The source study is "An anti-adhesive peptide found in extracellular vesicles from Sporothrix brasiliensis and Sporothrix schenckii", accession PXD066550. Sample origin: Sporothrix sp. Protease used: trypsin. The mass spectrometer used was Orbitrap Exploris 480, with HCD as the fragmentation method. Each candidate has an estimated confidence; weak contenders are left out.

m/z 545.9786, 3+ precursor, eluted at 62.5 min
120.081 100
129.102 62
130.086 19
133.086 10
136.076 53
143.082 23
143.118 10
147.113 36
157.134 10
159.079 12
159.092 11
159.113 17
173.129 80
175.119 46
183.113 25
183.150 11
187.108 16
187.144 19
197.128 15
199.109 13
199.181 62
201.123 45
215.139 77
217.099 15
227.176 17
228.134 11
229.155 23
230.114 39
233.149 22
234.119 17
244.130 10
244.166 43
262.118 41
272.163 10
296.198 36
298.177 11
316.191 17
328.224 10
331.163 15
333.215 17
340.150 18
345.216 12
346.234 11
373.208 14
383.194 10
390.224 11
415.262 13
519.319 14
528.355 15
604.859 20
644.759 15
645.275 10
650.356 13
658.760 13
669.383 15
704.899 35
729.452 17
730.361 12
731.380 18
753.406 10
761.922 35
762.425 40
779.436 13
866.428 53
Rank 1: INAETIVERPPQLR
Match probability: 0.90
Modified residues: none | Elemental formula: C71H122N22O22 | Theoretical neutral mass: 1634.9104 Da | Matched intensity: 14% | Bond coverage: 5 of 13 | Measured neutral mass: 1634.914 Da
Fragment annotation: 175.119: y1, 762.425: y13^2 13C, 704.899: y12^2, 761.922: y13^2, 604.859: y10^2, 669.383: y11^2, 228.134: b2, 753.406: y13-17^2